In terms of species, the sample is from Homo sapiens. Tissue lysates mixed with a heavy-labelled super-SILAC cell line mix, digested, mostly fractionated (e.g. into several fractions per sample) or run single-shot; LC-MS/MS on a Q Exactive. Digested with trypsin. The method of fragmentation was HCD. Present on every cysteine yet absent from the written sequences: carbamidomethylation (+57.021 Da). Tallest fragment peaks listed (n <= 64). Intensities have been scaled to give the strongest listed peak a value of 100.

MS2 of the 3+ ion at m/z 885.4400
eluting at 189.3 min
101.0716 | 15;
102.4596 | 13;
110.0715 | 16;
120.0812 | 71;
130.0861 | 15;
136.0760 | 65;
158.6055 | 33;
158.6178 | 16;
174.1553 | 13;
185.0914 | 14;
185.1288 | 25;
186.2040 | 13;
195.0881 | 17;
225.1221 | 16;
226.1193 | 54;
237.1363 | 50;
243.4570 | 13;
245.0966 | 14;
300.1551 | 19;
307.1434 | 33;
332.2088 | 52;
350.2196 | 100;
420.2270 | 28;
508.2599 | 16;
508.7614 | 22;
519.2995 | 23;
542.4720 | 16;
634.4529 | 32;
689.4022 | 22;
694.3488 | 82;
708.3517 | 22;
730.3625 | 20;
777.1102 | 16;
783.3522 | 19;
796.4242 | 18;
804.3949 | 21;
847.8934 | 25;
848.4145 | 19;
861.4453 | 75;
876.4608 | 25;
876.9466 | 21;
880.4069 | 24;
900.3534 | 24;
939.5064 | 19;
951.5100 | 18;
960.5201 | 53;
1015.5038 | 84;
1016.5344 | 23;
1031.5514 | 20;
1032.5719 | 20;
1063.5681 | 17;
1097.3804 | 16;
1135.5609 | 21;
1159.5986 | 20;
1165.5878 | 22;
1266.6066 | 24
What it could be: not identified